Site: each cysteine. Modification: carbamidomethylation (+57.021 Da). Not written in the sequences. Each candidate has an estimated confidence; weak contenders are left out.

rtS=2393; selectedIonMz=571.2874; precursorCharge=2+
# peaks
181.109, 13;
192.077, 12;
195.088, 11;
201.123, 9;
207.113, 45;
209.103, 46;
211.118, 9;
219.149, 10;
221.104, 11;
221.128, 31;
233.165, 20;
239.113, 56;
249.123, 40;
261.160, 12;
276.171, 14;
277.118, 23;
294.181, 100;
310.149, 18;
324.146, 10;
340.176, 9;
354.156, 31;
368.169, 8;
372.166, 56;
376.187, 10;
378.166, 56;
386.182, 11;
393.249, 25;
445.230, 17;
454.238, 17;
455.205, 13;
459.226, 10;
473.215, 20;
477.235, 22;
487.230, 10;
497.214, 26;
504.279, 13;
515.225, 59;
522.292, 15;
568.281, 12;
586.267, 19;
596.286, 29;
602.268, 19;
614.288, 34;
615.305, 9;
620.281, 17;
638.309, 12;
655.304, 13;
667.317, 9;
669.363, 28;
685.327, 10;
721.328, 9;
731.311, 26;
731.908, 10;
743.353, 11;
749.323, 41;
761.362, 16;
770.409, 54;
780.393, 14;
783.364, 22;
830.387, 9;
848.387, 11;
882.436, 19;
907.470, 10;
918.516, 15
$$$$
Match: YAHTFEVFK, confident, 99%
Molecular formula: C56H76N12O14 | Theoretical neutral mass: 1140.5604 Da | Precursor mass error: -0.1 ppm | Matched intensity: 72% | Bonds covered: 6 of 8 | Protein match: Dynein heavy chain (LMXM_28_2880, E9B0B0) | Protein positions: 625-633 | Order not fixed by the main ion series: Y1-A2, F8-K9
Peaks accounted for: 181.11 int. AH-CO, 207.11 a2, 209.10 int. AH, 211.12 int. HT-CO, 221.10 int. HT-H2O, 221.13 int. TF-CO, 239.11 int. HT, 249.12 int. TF, 276.17 y2-H2O, 277.12 int. FE, 294.18 y2, 310.15 int. AHT, 354.16 b3-H2O, 368.17 int. HTF-H2O, 372.17 b3, 376.19 int. FEV, 378.17 int. TFE, 386.18 int. HTF, 393.25 y3, 445.23 y7-H2O^2, 454.24 y7^2, 455.21 b4-H2O, 473.22 b4, 477.24 int. TFEV, 504.28 y4-H2O, 515.23 int. HTFE, 522.29 y4, 602.27 b5-H2O, 620.28 b5, 669.36 y5, 721.33 a6, 731.31 b6-H2O, 749.32 b6, 770.41 y6, 830.39 b7-H2O, 848.39 b7, 907.47 y7

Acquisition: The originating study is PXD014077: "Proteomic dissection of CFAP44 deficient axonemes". Source species: Leishmania mexicana MHOM/GT/2001/U1103. The sample: strain: MHOM/GT/2001/U1103 Cas9 T7; material: flagellar skeletons (axonemes) of promastigotes; genotype: parental (Cas9 T7); extract: detergent- and salt-insoluble flagellar skeleton fraction. The protein sample was treated with trypsin for digestion. Data were collected with HCD fragmentation on Q Exactive.